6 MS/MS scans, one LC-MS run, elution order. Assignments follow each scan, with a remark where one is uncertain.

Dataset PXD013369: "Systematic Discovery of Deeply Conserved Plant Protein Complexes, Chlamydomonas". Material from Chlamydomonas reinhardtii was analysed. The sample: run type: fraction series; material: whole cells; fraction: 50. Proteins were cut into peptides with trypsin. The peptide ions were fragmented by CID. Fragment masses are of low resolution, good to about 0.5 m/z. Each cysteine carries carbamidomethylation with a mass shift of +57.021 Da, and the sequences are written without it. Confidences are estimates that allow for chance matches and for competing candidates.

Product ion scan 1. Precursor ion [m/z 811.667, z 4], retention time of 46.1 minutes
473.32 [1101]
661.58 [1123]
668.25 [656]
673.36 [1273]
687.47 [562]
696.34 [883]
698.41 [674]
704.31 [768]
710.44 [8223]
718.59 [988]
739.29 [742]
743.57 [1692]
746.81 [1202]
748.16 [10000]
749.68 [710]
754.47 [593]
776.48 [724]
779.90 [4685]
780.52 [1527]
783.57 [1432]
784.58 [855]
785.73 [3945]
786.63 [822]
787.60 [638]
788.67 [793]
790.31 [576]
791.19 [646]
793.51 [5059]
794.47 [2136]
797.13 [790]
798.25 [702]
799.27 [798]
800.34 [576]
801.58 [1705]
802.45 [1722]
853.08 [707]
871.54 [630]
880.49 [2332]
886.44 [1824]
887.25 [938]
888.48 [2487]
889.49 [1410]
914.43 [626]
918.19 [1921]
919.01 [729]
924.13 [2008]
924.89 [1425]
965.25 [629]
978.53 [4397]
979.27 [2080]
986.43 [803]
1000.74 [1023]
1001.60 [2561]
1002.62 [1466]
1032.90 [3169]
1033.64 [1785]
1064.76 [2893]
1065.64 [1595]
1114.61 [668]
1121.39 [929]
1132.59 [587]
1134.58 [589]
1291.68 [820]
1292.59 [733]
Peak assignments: y3 473.32 | y5 687.47 | y6 801.58 | y7 888.48 | y8 1001.60 | y9 1114.61 | y13^2 743.57 | b16^2 914.43 | b17^2 965.25 | b18^2 1000.74 | b19^2 1064.76 | b19^3 710.44 | b20^2 1121.39 | b20^3 748.16 | b21^3 785.73 | b24^3 886.44 | b25^3 924.13 | b26^3 978.53 | b27^3 1032.90 | y7 isotope 889.49 | y8 isotope 1002.62
Proposed sequence: HVMYVHNHGRPMSLPATAQLLSNTLYYK via the M+2 peak
Reliability: 0.98
Chemical formula: C146H225N41O39S2
Matched intensity: 51%
Backbone bonds with an ion: 13 of 27

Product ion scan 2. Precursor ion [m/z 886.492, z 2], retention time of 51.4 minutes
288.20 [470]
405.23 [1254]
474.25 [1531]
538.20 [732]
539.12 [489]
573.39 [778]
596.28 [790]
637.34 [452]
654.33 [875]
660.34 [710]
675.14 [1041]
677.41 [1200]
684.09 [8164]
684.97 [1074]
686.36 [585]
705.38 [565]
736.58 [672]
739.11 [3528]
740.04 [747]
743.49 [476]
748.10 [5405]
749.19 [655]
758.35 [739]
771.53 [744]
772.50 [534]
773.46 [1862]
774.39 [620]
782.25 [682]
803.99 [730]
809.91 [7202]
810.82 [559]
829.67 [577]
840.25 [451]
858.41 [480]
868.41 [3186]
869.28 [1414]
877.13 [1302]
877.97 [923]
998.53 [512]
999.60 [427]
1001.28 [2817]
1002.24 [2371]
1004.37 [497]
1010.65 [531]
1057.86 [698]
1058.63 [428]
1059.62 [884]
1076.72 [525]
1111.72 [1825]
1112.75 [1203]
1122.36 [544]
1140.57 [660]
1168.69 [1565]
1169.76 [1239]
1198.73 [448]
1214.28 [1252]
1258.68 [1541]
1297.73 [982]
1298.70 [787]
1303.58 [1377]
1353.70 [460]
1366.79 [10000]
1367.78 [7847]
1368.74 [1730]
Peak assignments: y2 288.20 | y4 474.25 | y5 573.39 | y6 686.36 | y7 773.46 | y10 1111.72 | y11 1168.69 | y13 1366.79 | y13^2 684.09 | y14^2 748.10 | y15^2 829.67 | b3 405.23 | b6 660.34 | b9 998.53 | b11 1198.73 | b12 1297.73 | y13-H2O^2 675.14 | y14-H2O^2 739.11 | b8-NH3 868.41 | parent-H2O^2 877.13 | y7 isotope 774.39 | b8-NH3 isotope 869.28 | y10 isotope 1112.75 | y11 isotope 1169.76 | b12 isotope 1298.70 | y13 isotope 1367.78
Proposed sequence: LYQPTGPQLSLVGELR via the M+1 peak
Reliability: 0.99
Chemical formula: C80H131N21O24
Matched intensity: 60%
Backbone bonds with an ion: 10 of 15

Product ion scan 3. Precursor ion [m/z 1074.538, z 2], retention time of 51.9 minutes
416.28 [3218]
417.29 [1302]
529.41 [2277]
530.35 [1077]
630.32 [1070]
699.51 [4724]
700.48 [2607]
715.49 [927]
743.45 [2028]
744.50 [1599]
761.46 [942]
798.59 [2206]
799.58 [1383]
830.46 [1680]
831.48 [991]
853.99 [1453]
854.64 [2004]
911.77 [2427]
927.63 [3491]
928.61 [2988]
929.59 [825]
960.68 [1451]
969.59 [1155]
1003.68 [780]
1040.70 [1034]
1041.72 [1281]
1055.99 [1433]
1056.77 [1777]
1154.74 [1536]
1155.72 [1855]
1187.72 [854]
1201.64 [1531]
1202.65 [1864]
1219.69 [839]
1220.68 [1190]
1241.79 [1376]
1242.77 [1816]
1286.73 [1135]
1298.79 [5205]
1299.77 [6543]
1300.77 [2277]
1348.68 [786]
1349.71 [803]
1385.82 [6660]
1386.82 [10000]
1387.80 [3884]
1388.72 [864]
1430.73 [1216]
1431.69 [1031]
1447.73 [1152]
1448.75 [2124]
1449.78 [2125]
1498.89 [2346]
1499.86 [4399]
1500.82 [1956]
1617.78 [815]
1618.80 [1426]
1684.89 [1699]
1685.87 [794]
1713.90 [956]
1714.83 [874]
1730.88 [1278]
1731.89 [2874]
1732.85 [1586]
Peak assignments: y4 416.28 | y5 529.41 | y7 699.51 | y8 798.59 | y9 927.63 | y10 1040.70 | y11 1155.72 | y12 1242.77 | y13 1299.77 | y14 1386.82 | y15 1499.86 | y17 1684.89 | b7 761.46 | b12 1220.68 | b13 1349.71 | b14 1448.75 | b16 1618.80 | b17 1731.89 | b6-H2O 630.32 | b7-H2O 743.45 | b8-H2O 830.46 | b12-H2O 1202.65 | b14-H2O 1430.73 | b17-H2O 1713.90 | y5 isotope 530.35 | y7 isotope 700.48 | y8 isotope 799.58 | y13 isotope 1300.77 | y14 isotope 1387.80 | b14 isotope 1449.78 | y15 isotope 1500.82 | y17 isotope 1685.87 | b17-H2O isotope 1714.83 | b17 isotope 1732.85
Proposed sequence: EGFEGQLSGSN[Deamidated]IEVGIIGPDK via the M+1 peak
Reliability: 0.50
Could also be: EGFEGQLSGSNIEVGIIGPDK via the M+2 peak [0.40]

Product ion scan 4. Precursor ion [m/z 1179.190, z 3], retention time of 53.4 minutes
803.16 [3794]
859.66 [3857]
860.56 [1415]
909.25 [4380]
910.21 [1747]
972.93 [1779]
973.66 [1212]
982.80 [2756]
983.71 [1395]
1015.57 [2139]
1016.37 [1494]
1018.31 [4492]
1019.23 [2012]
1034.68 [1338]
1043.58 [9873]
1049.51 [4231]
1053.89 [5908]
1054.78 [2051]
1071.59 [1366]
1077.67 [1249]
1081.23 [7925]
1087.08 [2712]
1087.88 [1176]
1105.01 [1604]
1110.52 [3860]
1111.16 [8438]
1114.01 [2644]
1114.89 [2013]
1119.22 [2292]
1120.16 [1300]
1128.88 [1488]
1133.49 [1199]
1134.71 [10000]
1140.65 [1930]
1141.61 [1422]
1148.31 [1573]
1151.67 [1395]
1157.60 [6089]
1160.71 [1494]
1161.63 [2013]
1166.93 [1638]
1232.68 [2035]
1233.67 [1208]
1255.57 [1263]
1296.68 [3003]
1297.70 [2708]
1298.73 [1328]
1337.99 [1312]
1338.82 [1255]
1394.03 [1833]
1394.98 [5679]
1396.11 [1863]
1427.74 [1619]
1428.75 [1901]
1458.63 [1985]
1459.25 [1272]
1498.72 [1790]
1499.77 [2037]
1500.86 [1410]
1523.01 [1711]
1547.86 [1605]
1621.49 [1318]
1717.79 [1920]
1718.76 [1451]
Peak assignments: y9 1140.65 | y11 1296.68 | y12 1427.74 | y13 1498.72 | b18 1717.79 | b18^2 859.66 | b19^2 909.25 | b20^2 982.80 | b21^2 1018.31 | b22^2 1053.89 | b23^2 1119.22 | b20-H2O^2 973.66 | b17^2 or y22^3 803.16 | y9 isotope 1141.61 | y11 isotope 1297.70 | b18 isotope 1718.76
Proposed sequence: HGHAGGHGDEDGGDSFAIVFAAMGVNM[Oxidation]ETAHFFK via the M+3 peak
Reliability: 0.55

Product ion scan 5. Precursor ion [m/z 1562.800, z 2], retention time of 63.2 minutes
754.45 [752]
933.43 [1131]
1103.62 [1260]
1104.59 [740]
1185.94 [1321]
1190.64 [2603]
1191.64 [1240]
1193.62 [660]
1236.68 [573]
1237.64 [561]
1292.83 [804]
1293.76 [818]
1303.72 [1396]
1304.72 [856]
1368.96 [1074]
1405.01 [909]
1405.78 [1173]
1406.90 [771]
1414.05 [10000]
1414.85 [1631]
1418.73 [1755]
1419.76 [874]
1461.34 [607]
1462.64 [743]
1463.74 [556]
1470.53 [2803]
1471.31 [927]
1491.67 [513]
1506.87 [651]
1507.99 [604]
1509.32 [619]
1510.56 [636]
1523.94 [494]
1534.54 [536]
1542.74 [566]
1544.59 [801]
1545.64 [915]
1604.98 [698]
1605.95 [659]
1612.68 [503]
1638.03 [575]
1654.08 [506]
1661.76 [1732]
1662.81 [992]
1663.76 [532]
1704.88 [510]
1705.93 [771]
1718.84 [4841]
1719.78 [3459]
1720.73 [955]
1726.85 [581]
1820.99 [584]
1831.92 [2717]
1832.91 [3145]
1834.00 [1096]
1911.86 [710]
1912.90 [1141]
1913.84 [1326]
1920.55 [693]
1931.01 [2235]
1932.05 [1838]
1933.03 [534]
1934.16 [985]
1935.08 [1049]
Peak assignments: y8 933.43 | y10 1103.62 | y11 1190.64 | y12 1303.72 | y13 1418.73 | y15 1661.76 | y16 1718.84 | y17 1831.92 | y18 1931.01 | y22^2 1185.94 | y26^2 1414.05 | y27^2 1470.53 | b7 754.45 | b11 1193.62 | b12 1292.83 | b13 1405.78 | b16 1705.93 | b17 1820.99 | b18 1934.16 | y18-H2O 1912.90 | y27-H2O^2 1461.34 | y10 isotope 1104.59 | y11 isotope 1191.64 | b12 isotope 1293.76 | y12 isotope 1304.72 | b13 isotope 1406.90 | y13 isotope 1419.76 | y15 isotope 1662.81 | y16 isotope 1719.78 | y17 isotope 1832.91 | y18-H2O isotope 1913.84 | y18 isotope 1932.05 | b18 isotope 1935.08
Proposed sequence: ALLPMVEPNDIVLGGWDISGLNLAEAMER via the M+1 peak
Reliability: 0.90
Chemical formula: C138H223N35O43S2
Matched intensity: 73%
Backbone bonds with an ion: 12 of 28

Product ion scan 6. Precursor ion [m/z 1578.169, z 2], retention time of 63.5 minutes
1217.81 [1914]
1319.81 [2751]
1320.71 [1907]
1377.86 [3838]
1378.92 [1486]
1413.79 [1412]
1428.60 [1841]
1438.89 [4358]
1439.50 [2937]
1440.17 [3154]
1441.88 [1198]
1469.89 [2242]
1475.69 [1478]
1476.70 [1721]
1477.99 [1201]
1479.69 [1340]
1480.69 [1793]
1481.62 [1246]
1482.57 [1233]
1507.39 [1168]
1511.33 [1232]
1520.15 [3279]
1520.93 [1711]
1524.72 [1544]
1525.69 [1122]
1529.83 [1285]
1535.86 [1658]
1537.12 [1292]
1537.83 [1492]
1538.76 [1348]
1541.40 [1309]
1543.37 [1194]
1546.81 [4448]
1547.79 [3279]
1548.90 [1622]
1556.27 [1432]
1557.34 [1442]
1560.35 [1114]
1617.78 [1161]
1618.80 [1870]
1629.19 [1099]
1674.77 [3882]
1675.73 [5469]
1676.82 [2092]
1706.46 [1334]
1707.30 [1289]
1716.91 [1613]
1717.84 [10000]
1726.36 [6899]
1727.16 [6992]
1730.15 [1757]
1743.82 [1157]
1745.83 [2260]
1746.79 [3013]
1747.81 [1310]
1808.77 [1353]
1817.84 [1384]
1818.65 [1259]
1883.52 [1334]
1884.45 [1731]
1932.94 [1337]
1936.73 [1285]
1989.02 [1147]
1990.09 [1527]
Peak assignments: y11 1217.81 | y13 1475.69 | y14 1546.81 | y15 1617.78 | y16 1674.77 | y17 1745.83 | y29^2 1520.15 | b14 1479.69 | b19 1936.73 | y14 isotope 1547.79 | y17 isotope 1746.79
Proposed sequence: DMDSLFAALEEDAAGAAEEEAEGEEEEAPK via the M+2 peak
Reliability: 0.45